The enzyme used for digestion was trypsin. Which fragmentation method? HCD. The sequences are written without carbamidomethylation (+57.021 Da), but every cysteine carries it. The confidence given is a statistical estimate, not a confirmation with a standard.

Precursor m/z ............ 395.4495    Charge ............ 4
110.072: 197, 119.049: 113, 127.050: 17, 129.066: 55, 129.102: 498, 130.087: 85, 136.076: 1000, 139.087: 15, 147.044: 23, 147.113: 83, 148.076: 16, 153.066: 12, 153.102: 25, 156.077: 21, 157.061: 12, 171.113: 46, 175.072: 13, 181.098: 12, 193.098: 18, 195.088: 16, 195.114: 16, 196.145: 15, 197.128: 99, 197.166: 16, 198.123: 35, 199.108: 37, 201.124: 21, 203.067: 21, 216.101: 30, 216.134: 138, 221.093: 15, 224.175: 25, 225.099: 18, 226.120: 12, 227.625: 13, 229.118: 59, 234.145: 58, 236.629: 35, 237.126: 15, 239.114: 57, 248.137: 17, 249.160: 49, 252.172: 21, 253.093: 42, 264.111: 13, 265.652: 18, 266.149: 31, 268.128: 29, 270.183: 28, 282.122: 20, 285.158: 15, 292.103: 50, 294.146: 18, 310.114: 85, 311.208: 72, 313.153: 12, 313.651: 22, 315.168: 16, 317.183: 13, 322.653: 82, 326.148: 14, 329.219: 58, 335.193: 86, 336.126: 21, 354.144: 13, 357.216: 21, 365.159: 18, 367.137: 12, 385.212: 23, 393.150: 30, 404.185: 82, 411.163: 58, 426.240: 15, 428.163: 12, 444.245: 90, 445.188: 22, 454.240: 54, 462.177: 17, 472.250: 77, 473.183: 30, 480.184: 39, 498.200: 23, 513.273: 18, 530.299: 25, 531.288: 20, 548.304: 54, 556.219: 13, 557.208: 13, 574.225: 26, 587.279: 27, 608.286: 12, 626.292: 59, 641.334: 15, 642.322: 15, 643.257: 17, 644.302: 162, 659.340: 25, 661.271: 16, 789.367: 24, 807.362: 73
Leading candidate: SKLDSQIYGDHTSK (almost certain)
Calculated monoisotopic mass: 1577.7686 Da | Share of listed intensity explained: 71% | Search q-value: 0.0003 | Precursor neutral mass: 1577.769 Da
Peaks accounted for:
ion	m/z
y1	147.11
y2	234.15
y3	335.19
y4	472.25
y4²⁺	236.63
y5	587.28
y5²⁺	294.15
y6	644.30
y6²⁺	322.65
y7	807.36
y7²⁺	404.19
b2	216.13
b3	329.22
b4	444.25
b6	659.34
y1-H2O	129.10
y1-NH3	130.09
y3-H2O	317.18
y4-H2O	454.24
y4-H2O²⁺	227.63
y6-H2O	626.29
y6-H2O²⁺	313.65
b2-H2O	198.12
b2-NH3	199.11
b3-H2O	311.21
int(DS-CO)	175.07
int(YG-CO)	193.10
int(LD-CO)	201.12
int(DS)	203.07
int(YG)	221.09
int(DH-CO)	225.10
int(LD)	229.12
int(HT)	239.11
int(DH)	253.09
int(GDH)	310.11
int(HTS)	326.15
int(DHT)	354.14
int(KLD)	357.22
int(GDHT)	411.16
immonium H	110.07
immonium Y	136.08